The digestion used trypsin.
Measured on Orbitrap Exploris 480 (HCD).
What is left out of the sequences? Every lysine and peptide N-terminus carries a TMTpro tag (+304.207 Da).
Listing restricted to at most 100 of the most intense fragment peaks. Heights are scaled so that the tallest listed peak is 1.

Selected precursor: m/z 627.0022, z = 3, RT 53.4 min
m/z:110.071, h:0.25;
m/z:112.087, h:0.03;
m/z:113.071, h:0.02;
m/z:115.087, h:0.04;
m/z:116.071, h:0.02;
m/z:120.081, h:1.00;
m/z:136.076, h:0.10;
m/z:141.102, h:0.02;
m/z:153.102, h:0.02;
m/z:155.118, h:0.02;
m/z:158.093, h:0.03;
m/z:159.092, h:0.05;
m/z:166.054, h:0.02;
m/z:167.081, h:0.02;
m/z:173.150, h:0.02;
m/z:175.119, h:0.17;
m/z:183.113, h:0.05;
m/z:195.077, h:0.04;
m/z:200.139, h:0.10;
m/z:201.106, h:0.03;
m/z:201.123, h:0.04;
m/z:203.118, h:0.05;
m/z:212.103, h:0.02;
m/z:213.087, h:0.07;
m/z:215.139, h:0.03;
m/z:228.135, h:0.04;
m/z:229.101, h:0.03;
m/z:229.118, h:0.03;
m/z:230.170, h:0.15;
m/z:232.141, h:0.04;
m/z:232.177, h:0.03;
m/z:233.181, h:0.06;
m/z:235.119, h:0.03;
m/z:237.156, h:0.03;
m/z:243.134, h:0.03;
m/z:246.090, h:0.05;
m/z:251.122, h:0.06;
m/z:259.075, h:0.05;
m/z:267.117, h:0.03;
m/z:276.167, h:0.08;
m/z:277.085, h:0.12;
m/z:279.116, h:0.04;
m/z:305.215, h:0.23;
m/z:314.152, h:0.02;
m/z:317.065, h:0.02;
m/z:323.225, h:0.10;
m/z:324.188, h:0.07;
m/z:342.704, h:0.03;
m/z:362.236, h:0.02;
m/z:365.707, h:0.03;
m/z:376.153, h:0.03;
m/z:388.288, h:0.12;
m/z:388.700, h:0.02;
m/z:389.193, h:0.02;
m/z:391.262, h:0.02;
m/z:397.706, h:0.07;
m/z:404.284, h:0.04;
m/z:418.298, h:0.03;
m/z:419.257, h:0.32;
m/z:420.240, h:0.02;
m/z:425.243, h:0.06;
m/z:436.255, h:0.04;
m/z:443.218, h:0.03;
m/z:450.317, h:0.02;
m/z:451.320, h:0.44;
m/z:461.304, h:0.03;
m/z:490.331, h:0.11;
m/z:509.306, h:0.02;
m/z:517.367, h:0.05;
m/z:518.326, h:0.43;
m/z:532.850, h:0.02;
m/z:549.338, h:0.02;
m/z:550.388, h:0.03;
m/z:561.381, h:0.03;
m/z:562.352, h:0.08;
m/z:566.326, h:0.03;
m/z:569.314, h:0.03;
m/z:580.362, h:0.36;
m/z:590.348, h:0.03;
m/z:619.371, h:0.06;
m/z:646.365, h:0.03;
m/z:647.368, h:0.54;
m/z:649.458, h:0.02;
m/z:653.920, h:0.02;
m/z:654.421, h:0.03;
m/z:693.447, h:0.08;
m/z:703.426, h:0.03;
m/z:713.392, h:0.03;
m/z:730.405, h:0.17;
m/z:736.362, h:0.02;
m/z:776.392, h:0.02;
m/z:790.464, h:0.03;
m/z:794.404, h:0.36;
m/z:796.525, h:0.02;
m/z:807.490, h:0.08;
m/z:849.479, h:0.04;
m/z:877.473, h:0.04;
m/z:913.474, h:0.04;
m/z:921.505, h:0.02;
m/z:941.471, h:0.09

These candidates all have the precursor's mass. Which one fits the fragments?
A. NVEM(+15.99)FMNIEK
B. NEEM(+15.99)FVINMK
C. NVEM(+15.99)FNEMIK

NVEM(+15.99)FMNIEK, choice A. Count the b and y ions that match: 9 for A, 2 for B and 6 for C.

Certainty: 0.99
Peak identities: 120.081 immonium F | 200.139 NI-CO internal | 201.123 VE-CO internal | 215.139 IE-CO internal | 228.135 NI internal | 229.118 VE internal | 243.134 IE internal | 246.090 MN internal | 251.122 FM-CO internal | 259.075 EM(+15.99)-H2O internal | 277.085 EM(+15.99) internal | 279.116 FM internal | 305.215 cleaved tag | 376.153 VEM(+15.99) internal | 391.262 a1 | 419.257 b1 | 451.320 y1 | 490.331 a2 | 518.326 b2 | 562.352 y2-H2O | 580.362 y2 | 619.371 a3 | 647.368 b3 | 693.447 y3 | 730.405 b4-CH4SO | 776.392 b4-H2O | 790.464 y4-NH3 | 794.404 b4 | 807.490 y4 | 877.473 b5-CH4SO | 913.474 a5 | 921.505 y5-NH3 | 941.471 b5